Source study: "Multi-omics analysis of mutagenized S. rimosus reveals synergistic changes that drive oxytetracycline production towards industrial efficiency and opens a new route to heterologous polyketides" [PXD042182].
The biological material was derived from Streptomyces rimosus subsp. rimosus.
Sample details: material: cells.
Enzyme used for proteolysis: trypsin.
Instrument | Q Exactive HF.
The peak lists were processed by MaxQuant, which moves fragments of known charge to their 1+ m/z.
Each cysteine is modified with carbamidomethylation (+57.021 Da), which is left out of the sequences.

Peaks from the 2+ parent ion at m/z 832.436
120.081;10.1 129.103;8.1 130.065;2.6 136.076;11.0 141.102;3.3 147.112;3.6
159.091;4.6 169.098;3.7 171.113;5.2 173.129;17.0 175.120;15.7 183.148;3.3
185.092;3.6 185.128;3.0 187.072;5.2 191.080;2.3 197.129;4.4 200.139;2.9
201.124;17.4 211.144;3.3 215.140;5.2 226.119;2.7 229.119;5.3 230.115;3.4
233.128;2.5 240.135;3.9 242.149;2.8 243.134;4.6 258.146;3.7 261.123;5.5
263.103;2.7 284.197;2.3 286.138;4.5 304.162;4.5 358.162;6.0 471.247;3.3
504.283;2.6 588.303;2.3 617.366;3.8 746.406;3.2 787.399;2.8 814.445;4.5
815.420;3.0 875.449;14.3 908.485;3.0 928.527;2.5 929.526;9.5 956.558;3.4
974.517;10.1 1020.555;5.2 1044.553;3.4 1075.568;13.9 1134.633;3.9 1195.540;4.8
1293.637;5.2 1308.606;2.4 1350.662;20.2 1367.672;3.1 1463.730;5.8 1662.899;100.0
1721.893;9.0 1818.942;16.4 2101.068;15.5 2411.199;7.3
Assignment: SIIGSMTVEEIVTER
ID confidence: 0.99
Modifications: none
Matched intensity: 31%
Cleavages seen: 11 of 14
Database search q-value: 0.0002
Protein's organism: Streptomyces rimosus
Observed mass: 1662.857 Da
Order not fixed by the main ion series: S1-I2, S5-M6, V12-T13
Fragment matches:
120.081;10.1 [none] 129.103;8.1 [none] 130.065;2.6 [none] 136.076;11.0 [none] 141.102;3.3 [none] 147.112;3.6 [none]
159.091;4.6 [none] 169.098;3.7 [none] 171.113;5.2 [none] 173.129;17.0 [a2] 175.120;15.7 [y1] 183.148;3.3 [none]
185.092;3.6 [none] 185.128;3.0 [none] 187.072;5.2 [none] 191.080;2.3 [none] 197.129;4.4 [none] 200.139;2.9 [none]
201.124;17.4 [b2] 211.144;3.3 [none] 215.140;5.2 [none] 226.119;2.7 [none] 229.119;5.3 [none] 230.115;3.4 [none]
233.128;2.5 [none] 240.135;3.9 [int. IGS-18] 242.149;2.8 [none] 243.134;4.6 [none] 258.146;3.7 [int. IGS] 261.123;5.5 [none]
263.103;2.7 [none] 284.197;2.3 [int. IIG] 286.138;4.5 [none] 304.162;4.5 [y2] 358.162;6.0 [int. VEE] 471.247;3.3 [int. VEEI]
504.283;2.6 [y4] 588.303;2.3 [none] 617.366;3.8 [y5] 746.406;3.2 [y6] 787.399;2.8 [none] 814.445;4.5 [none]
815.420;3.0 [none] 875.449;14.3 [y7] 908.485;3.0 [none] 928.527;2.5 [none] 929.526;9.5 [none] 956.558;3.4 [none]
974.517;10.1 [y8] 1020.555;5.2 [none] 1044.553;3.4 [none] 1075.568;13.9 [y9] 1134.633;3.9 [none] 1195.540;4.8 [none]
1293.637;5.2 [y11] 1308.606;2.4 [none] 1350.662;20.2 [y12] 1367.672;3.1 [none] 1463.730;5.8 [none] 1662.899;100.0 [none]
1721.893;9.0 [none] 1818.942;16.4 [none] 2101.068;15.5 [none] 2411.199;7.3 [none]